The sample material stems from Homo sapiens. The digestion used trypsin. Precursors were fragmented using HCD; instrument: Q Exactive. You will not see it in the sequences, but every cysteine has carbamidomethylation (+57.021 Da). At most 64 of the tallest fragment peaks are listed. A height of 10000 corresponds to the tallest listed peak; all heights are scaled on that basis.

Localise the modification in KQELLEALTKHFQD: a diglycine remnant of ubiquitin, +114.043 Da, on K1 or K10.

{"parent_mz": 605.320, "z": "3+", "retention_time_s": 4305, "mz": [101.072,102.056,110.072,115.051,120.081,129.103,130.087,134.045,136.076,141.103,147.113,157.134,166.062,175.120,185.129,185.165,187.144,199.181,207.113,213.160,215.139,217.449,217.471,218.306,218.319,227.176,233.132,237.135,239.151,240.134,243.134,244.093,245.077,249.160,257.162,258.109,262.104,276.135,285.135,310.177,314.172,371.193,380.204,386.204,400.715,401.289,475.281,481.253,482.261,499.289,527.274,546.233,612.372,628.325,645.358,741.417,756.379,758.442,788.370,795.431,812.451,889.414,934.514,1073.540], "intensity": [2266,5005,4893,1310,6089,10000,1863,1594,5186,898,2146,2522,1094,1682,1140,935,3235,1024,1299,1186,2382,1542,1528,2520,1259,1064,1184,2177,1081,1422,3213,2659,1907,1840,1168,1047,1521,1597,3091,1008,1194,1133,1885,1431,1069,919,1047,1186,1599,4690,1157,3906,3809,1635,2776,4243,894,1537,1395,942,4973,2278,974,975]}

Placement on K10 fits b4 at 499.289, b6 at 741.417 and b7 at 812.451; placement on K1 does not. It sits on K10: KQELLEALTK(+114.04)HFQD.

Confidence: high, 99%
Annotation: 134.045 is y1 | 262.104 is y2 | 546.233 is y4 | 788.370 is y5 | 889.414 is y6 | 1073.540 is y8 | 257.162 is b2 | 386.204 is b3 | 499.289 is b4 | 612.372 is b5 | 741.417 is b6 | 812.451 is b7 | 244.093 is y2-H2O | 245.077 is y2-NH3 | 239.151 is b2-H2O | 240.134 is b2-NH3 | 482.261 is b4-NH3 | 795.431 is b7-NH3 | 314.172 is int. LEA | 371.193 is int. QEL | 481.253 is int. TK(+114.04)H | 527.274 is int. K(+114.04)HF | 628.325 is int. TK(+114.04)HF | 101.072 is imm. Q | 102.056 is imm. E | 110.072 is imm. H | 120.081 is imm. F